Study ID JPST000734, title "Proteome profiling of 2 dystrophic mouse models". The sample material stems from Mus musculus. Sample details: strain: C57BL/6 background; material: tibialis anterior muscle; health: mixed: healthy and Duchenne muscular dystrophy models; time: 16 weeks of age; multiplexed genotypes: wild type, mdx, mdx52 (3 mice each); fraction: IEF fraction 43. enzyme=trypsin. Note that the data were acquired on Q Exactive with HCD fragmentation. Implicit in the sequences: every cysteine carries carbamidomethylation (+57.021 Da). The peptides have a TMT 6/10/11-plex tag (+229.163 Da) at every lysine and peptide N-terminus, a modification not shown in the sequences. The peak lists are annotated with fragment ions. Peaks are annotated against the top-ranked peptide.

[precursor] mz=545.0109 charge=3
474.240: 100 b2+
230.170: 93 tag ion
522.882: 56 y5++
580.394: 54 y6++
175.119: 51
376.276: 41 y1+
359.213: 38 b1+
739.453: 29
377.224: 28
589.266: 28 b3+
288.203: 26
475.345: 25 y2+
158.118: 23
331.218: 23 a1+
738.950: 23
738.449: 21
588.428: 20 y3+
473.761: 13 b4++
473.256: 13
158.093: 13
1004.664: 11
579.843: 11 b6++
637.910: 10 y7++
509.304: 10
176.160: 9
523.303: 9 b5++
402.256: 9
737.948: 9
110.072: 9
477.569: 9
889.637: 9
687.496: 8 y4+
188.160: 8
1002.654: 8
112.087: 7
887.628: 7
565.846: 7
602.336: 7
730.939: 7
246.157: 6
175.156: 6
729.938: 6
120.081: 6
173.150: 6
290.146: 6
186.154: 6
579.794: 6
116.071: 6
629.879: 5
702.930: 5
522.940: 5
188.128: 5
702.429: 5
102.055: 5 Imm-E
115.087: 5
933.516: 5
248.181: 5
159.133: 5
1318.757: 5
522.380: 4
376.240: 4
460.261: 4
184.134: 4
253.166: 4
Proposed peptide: EN[+0.9840]DKVIVK
Chance of being right: 0.98
Competing matches: -
Modified residues: deamidation on N2; Elemental formula: C65[13C]12H132N13[15N]3O21; Calculated mass: 1632.0067 Da; Precursor error: +2.6 ppm; Matched intensity: 53%; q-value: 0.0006; Source protein: Myosin, heavy polypeptide 13, skeletal muscle (Myh13, B1AR69); Residues: 56-63; Protein's organism: Mus musculus